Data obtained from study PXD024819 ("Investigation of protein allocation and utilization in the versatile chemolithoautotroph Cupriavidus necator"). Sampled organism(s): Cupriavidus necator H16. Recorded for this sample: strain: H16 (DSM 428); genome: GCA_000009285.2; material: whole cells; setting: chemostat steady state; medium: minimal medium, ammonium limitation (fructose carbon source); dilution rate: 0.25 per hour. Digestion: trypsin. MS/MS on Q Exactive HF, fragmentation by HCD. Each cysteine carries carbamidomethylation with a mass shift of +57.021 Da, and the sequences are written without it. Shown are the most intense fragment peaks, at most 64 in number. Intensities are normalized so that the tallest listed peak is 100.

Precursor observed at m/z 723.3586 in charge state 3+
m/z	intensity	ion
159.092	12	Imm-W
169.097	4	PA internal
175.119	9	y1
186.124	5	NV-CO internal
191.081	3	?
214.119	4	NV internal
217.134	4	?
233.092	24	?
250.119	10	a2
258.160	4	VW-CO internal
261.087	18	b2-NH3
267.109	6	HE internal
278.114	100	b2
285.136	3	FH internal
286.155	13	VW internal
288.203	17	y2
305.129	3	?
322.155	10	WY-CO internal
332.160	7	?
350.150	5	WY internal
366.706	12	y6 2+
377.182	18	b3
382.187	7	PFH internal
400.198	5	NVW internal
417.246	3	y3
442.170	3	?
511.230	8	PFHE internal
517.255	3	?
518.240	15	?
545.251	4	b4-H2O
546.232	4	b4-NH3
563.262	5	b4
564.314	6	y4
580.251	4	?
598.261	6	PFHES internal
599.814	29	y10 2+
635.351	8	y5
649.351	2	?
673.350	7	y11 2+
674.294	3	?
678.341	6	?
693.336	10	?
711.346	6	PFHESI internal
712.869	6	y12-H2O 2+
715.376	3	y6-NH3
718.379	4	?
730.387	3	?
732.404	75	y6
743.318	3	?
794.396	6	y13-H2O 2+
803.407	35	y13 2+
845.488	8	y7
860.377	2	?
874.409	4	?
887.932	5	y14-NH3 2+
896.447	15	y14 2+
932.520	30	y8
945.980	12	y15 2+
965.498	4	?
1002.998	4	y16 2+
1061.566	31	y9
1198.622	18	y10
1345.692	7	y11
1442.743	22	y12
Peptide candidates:
#1 YNVWYPFHESIPAFELR (prob. 99%)
PTMs: none; Elemental formula: C106H142N24O26; Cleavages seen: 16 of 16; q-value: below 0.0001; Protein: Uncharacterized protein (PHG367, Q7WWX5); Location: 100-116; Precursor neutral mass: 2167.054 Da; Order not fixed by the main ion series: none